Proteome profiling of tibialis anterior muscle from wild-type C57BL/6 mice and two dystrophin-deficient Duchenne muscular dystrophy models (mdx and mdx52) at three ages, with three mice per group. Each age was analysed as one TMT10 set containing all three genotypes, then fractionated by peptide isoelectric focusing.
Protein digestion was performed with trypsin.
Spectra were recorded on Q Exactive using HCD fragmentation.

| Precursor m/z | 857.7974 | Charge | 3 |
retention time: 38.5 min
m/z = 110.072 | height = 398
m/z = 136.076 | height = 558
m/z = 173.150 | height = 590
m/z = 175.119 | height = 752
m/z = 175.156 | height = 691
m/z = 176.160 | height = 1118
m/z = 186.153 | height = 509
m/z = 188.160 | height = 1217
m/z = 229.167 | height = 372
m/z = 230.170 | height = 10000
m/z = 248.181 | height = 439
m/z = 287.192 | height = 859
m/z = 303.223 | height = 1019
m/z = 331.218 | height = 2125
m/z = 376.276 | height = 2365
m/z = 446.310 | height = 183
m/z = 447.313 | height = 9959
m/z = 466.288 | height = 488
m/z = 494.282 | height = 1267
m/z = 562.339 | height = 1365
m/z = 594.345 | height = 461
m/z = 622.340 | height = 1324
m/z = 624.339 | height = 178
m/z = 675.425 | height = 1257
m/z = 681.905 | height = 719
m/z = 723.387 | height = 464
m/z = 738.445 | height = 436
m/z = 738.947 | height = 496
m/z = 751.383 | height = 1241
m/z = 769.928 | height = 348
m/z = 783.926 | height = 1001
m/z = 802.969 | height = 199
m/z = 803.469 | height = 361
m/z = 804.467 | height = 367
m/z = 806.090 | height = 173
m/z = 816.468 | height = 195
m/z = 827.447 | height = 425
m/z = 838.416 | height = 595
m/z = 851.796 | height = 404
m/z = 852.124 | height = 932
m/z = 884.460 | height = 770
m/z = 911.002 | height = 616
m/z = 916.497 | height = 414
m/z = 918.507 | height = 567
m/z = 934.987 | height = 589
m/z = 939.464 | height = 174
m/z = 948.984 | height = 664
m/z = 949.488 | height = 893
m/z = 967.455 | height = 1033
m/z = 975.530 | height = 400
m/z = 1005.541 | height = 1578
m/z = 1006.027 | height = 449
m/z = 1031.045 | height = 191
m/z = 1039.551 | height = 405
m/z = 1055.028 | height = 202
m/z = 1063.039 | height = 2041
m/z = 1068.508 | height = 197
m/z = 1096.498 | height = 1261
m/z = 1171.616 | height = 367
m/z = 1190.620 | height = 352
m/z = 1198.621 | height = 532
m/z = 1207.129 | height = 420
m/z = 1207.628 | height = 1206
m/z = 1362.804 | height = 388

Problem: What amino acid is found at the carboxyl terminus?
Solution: K, lysine.

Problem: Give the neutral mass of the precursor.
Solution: Neutral mass = 3 × (m/z − 1.00728) = 2570.370 Da.

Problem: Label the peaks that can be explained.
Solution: y1 at 376.28, y2 at 447.31, y3 at 562.34, y4 at 675.43, y5 at 804.47, y6 at 918.51, y7 at 1005.54, y8 at 1362.80, y8^2 at 681.91, y9^2 at 738.45, y10^2 at 802.97, y12^2 at 911.00, y13^2 at 975.53, y14^2 at 1039.55, b1 at 331.22, b2 at 494.28, b3 at 622.34, b4 at 751.38, b5 at 838.42, b6 at 967.46, b7 at 1096.50, b9^2 at 783.93, b10^2 at 827.45, b11^2 at 884.46, b12^2 at 948.98, b14^2 at 1063.04, y14-NH3^2 at 1031.05, a1 at 303.22, a2 at 466.29, a3 at 594.35, a4 at 723.39, a6 at 939.46, a7 at 1068.51, parent-H2O^3 at 851.80, parent-NH3^3 at 852.12, imm(Y) at 136.08, intact tag at 230.17, y9^2 iso1 at 738.95, y10^2 iso1 at 803.47, b12^2 iso1 at 949.49

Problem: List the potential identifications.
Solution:
1. [TMT6plex]-TYQESEEIK[TMT6plex]SNELDAK[TMT6plex] (very high, 99%)

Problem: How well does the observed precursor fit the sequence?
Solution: The computed m/z is 857.7967; the error is therefore +0.8 ppm.

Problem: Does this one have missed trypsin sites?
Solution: Missed cleavages: 1; C-terminal to K9.

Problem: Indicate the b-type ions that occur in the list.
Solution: b1, b2, b3, b4, b5, b6, b7, b9, b10, b11, b12 and b14.